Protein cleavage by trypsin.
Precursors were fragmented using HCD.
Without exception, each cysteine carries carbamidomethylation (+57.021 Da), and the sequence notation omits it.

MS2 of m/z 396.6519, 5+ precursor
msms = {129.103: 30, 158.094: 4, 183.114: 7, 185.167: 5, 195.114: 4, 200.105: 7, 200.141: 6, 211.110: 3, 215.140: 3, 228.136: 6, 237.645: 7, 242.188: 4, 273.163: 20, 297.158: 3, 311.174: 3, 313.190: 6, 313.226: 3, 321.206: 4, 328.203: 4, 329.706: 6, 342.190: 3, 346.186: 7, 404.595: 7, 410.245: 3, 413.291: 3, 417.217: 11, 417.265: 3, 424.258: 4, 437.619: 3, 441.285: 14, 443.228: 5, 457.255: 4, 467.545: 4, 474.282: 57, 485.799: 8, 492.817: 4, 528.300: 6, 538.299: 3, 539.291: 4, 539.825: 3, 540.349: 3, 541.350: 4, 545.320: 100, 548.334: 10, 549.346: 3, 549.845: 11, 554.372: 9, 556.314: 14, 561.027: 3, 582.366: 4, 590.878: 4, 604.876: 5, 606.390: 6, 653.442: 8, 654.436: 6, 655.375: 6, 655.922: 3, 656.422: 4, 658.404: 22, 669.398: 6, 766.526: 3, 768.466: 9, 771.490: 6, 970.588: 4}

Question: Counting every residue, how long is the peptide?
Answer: 19 residues in total.

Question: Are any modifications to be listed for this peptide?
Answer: Modifications to report: none.

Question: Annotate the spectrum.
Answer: 129.103 [y1-H2O], 200.105 [internal-AQ], 200.141 [a2], 211.110 [b2-NH3], 228.136 [b2], 237.645 [y5++], 242.188 [internal-LK], 273.163 [y6++], 313.190 [internal-AQI], 313.226 [internal-LKA], 328.203 [internal-KAQ], 329.706 [y7++], 342.190 [internal-AGGR], 404.595 [y12+++], 410.245 [b4-NH3], 417.265 [y4], 437.619 [y13+++], 441.285 [b12+++], 443.228 [internal-NAKE], 457.255 [y5-NH3], 474.282 [y5], 485.799 [y10++], 538.299 [b5-H2O], 539.291 [b5-NH3], 545.320 [y6], 549.845 [y11++], 556.314 [b5], 561.027 [y16+++], 604.876 [b11++], 606.390 [y12++], 655.922 [y13++], 656.422 [y13++ isotope], 658.404 [y7], 669.398 [b6], 768.466 [b7], 771.490 [y8], 970.588 [y10]

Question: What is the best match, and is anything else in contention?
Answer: LNAKEIVLKAQILAGGRGK
Match confidence: near certain
Lower-ranked matches: none in contention

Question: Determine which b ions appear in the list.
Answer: b2, b5, b6, b7, b11 and b12.